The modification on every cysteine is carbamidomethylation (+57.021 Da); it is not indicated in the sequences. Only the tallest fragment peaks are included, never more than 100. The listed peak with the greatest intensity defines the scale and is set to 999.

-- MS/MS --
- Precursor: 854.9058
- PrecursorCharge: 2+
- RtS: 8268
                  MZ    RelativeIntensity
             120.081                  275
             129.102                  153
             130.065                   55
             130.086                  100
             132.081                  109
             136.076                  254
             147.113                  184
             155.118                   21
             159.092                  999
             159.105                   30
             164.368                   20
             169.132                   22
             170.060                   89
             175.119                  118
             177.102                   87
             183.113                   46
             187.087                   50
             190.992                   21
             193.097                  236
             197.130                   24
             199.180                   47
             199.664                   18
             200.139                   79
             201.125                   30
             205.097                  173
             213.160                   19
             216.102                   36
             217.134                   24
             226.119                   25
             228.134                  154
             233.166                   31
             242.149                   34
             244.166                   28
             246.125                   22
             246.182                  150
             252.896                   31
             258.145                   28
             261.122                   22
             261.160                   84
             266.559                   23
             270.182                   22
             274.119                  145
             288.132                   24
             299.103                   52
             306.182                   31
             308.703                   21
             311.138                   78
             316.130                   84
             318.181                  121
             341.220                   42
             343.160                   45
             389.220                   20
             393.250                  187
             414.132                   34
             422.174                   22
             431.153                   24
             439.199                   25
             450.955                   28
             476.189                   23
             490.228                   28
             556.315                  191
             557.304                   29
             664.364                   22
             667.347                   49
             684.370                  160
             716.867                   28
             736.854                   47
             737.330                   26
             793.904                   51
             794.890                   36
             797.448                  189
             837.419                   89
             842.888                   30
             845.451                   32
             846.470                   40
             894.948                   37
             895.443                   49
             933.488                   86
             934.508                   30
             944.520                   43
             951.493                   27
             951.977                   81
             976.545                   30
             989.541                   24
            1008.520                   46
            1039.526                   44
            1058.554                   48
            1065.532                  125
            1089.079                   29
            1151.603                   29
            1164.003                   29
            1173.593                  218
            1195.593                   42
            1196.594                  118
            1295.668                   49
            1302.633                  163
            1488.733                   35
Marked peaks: immonium F (120.081); y1-H2O (129.102); y1-NH3 (130.086); immonium Y (136.076); y1 (147.113); immonium W (159.092); a2 (193.097); internal-FI-CO (233.166); internal-IQ (242.149); y2 (246.182); internal-FI (261.160); internal-WE-CO (288.132); internal-YF (311.138); internal-WE (316.130); internal-FIQ (389.220); y3 (393.250); internal-WED (431.153); internal-QYF (439.199); internal-DNFI (490.228); y4 (556.315); y5-NH3 (667.347); y5 (684.370); y6 (797.448); y7 (944.520); y8 (1058.554); y9 (1173.593); y10 (1302.633); y11 (1488.733)
Likeliest peptide: GYWEDNFIQYFVK
How sure: confident
Alternatives: -
PTMs: none; Molecular formula: C84H109N17O22; Explained intensity: 55%; Bonds covered: 11 of 12; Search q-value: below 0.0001; Protein match: Leucine carboxyl methyltransferase 1 (NEMVEDRAFT_v1g131993, A7SU99); Position in protein: 27-39; Residues the ladder does not order: G1-Y2

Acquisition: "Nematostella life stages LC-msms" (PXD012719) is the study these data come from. The sample was taken from Nematostella vectensis. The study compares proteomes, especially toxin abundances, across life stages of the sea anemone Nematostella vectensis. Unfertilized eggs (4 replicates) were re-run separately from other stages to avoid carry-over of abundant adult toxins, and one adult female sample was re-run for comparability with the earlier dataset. Proteolysis: trypsin. Acquisition: HCD on Q Exactive.